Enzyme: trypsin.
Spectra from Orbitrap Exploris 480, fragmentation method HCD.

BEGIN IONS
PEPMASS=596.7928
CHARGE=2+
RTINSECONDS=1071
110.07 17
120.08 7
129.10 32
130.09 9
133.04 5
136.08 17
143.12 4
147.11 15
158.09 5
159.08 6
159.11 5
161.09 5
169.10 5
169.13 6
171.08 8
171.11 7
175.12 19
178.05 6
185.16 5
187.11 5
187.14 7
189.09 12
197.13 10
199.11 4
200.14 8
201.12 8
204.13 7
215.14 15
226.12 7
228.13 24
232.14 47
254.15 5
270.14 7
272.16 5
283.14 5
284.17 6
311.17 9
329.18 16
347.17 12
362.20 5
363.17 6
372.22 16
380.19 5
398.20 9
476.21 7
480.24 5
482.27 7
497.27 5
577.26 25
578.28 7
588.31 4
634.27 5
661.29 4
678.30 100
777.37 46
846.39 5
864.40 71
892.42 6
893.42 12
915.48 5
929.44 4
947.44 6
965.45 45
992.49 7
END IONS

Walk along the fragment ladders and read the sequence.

A precursor at m/z 596.7928 with charge 2+ means a neutral mass of 1191.571 Da.

y ions in order from the C-terminus, measured from water plus a proton (19.018):
y1 175.12: +156.10 = R
y2 232.14: +57.02 = G
y3 347.17: +115.03 = D
y4 476.21: +129.04 = E
y5 577.26: +101.05 = T
y6 678.30: +101.04 = T
y7 777.37: +99.07 = V
y8 864.40: +87.03 = S
y9 965.45: +101.05 = T
From the last y ion to the whole peptide (MH+): 227.13 = possibly A + R, or L/I + N, or Q + V

b ladder as read from the N-terminus, with a proton (1.007) as the base:
b? 228.13: +227.12 = possibly A + R, or L/I + N, or Q + V
b? 329.18: +101.05 = T

Result: [227.12 Da]TSVTTEDGR, incomplete where a mass is shown.

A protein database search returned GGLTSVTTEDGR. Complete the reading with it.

227.12 Da is GGL, whose residues add up to 227.127.
Peptide mass: 1191.573 Da (calculated).

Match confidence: secure, 99%
Peak labels: 678.30 = y6+; 864.40 = y8+; 232.14 = y2+; 777.37 = y7+; 965.45 = y9+; 577.26 = y5+; 228.13 = b3+; 175.12 = y1+; 329.18 = b4+; 215.14 = int LT; 189.09 = int TS; 347.17 = y3+; 197.13 = int LT-H2O; 311.17 = b4-H2O+; 398.20 = b5-H2O+; 171.08 = int TS-H2O; 201.12 = int VT; 200.14 = a3+; 171.11 = int GL; 476.21 = y4+; 187.14 = int LT-CO; 947.44 = y9-H2O+; 846.39 = y8-H2O+; 187.11 = int SV; 159.11 = int SV-CO; 254.15 = int GLT-H2O; 161.09 = int TS-CO; 169.10 = int SV-H2O; 158.09 = y1-NH3+; 272.16 = int GLT; 143.12 = int GL-CO